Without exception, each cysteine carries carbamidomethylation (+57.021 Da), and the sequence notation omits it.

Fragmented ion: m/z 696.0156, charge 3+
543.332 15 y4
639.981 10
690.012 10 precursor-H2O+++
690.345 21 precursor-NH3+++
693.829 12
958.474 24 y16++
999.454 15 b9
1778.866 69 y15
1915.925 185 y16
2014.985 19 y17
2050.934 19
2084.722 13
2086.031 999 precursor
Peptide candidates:
1. AVHGYNELDKEEGTPLWK (0.90)
Modifications: none; Elemental formula: C94H140N24O30; Calculated mass: 2085.0167 Da; Mass error: +4.0 ppm; Observed mass: 2085.025 Da; Order not shown by the fragments: G4-D9, K10-T14, P15-K18

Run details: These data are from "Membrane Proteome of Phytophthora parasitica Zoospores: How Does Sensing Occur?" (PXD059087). The sample analysed here came from Phytophthora nicotianae. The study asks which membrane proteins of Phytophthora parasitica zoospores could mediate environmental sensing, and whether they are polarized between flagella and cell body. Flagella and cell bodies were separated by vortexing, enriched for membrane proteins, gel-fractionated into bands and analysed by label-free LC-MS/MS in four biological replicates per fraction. Recorded for this sample: material: zoospore flagella membrane fraction; time: zoospore stage; medium: V8 liquid medium, then 2% water agar for 7 days, zoospores released in water; extract: membrane-enriched (Mem-PER), SDS-PAGE gel band in-gel tryptic digest. Proteolysis was carried out with trypsin. Spectra from timsTOF Pro.